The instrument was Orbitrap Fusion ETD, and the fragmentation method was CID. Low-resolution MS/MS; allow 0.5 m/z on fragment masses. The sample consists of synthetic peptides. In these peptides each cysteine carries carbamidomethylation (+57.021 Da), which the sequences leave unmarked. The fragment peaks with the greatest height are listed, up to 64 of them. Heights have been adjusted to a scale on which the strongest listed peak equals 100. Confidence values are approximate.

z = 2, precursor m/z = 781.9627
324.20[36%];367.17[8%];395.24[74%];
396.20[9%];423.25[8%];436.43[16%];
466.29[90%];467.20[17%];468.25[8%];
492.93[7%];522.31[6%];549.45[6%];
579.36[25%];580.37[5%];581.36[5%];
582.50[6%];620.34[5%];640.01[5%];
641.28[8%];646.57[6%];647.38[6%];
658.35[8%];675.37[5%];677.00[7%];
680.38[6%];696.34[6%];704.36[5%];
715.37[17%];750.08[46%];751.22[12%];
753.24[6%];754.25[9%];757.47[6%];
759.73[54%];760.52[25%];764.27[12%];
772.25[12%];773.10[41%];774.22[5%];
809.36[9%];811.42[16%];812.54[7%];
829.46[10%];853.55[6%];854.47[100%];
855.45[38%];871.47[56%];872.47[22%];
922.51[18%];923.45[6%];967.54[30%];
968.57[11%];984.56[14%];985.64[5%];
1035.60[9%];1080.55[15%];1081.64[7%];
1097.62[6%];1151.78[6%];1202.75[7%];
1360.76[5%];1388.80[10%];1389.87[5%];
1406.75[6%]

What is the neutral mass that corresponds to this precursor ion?
1561.911 Da, i.e. (m/z − 1.00728) × 2.

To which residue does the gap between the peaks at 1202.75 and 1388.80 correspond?
For a gap of 186.05, the match is tryptophan (W), with residue mass 186.08.

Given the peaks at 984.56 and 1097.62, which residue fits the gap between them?
Between the peaks lies a gap of 113.06, matching leucine or isoleucine (L/I), for which the residue mass is 113.08.

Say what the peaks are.
y7 (871.47); y7^2 (436.43); y8 +L (984.56); y8^2 (492.93); y9 +L (1097.62); y9^2 (549.45); y11^2 +AA (620.34); y12^2 +L (677.00); b3 +(pyro)-QVL (324.20); b4 +A (395.24); b5 +A (466.29); b6 +L (579.36); b12 (1202.75); b13 +W (1388.80); y5-NH3 (658.35); y6-NH3 (757.47); y7-H2O (853.55); y7-NH3 (854.47); y8-NH3 (967.54); y9-NH3 (1080.55); a4 (367.17); a13 (1360.76); p-H2O^2 (773.10); b4 iso1 (396.20); b5 iso1 (467.20); b6 iso1 (580.37); y7-NH3 iso1 (855.45); y7 iso1 (872.47); y8-NH3 iso1 (968.57); y8 iso1 (985.64); y9-NH3 iso1 (1081.64); b13 iso1 (1389.87)

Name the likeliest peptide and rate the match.
(pyro)-QVLAALLPVTGRWR
P(correct): 0.99